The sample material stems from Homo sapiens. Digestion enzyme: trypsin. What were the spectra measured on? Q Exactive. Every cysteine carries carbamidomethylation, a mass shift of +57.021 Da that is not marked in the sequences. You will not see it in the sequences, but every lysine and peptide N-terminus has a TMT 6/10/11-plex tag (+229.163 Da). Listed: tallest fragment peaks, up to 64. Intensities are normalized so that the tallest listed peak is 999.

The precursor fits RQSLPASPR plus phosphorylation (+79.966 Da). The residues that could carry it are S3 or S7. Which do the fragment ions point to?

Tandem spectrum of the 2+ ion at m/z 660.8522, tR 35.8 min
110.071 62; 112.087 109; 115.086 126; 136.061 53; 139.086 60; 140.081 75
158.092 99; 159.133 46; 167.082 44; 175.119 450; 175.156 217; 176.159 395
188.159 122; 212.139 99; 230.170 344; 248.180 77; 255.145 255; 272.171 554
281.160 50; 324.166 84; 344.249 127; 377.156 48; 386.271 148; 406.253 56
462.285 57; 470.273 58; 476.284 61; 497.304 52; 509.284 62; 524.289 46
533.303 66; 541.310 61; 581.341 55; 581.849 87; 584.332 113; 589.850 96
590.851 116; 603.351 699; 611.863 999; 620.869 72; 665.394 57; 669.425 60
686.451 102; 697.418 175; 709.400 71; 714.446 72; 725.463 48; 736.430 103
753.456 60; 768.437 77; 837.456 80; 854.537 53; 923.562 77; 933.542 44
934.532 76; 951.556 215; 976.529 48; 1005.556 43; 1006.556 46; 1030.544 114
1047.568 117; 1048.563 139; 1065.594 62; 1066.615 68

Modified at S7: RQSLPAS(ph)PR. There is a fit between b(5) 2+ at 406.253 and b(4) at 714.446 and S7, and none between b(5) 2+ at 406.253 and b(4) at 714.446 and S3.

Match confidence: near certain
Fragment assignments:
y(1) 175.119
y(2) 272.171
b(1) 386.271
b(4) 714.446
b(5) 2+ 406.253
y(1)-NH3 158.092
y(2)-NH3 255.145
y(5)-H3PO4 509.284
y(7)-H3PO4 709.400
y(8)-H3PO4 837.456
b(2)-NH3 497.304
b(3)-NH3 584.332
b(4)-NH3 697.418
b(7)-H3PO4 951.556
b(7)-H3PO4 2+ 476.284
a(4) 686.451
parent-H3PO4 2+ 611.863
imm(R-NH3) 112.087
intact tag 230.170